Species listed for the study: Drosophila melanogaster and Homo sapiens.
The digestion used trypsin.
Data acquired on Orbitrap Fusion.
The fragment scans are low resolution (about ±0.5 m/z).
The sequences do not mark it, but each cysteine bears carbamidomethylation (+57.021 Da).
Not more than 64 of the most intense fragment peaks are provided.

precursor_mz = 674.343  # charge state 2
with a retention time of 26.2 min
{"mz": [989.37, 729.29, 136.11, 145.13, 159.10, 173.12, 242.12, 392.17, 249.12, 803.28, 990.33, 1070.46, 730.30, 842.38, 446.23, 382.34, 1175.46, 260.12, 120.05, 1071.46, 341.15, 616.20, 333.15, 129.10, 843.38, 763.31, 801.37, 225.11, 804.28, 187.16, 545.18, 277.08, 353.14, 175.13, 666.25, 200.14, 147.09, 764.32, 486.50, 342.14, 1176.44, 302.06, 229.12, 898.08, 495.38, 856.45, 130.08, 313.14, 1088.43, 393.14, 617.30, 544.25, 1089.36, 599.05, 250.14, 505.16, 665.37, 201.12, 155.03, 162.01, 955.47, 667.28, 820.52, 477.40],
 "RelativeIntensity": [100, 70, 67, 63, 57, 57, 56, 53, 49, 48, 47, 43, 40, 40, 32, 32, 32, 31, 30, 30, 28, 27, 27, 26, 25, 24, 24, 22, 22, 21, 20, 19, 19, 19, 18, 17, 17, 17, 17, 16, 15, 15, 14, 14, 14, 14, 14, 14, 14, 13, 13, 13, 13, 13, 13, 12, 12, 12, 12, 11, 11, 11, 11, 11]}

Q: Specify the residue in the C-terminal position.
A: Lysine [K].

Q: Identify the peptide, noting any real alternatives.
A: TASVWEEVIGEK
Assignment confidence: confident, 99%

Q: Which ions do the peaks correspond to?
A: 129.10 is y1-H2O, 145.13 is a2, 147.09 is y1, 155.03 is b2-H2O, 159.10 is imm. W, 173.12 is b2, 242.12 is b3-H2O, 260.12 is b3, 333.15 is y3, 341.15 is b4-H2O, 446.23 is y4, 495.38 is y8^2, 545.18 is b5 or y5, 665.37 is precursor-H2O^2, 803.28 is y7 or b7, 989.37 is y8, 990.33 is y8+i, 1088.43 is y9, 1175.46 is y10, 1176.44 is y10+i

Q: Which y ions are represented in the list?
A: y1, y3, y4, y8, y9 and y10.

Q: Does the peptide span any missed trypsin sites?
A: The peptide contains none.

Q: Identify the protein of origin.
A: Nucleoporin seh1 (Nup44A, Q7K2X8, Drosophila melanogaster), residues 82 to 93.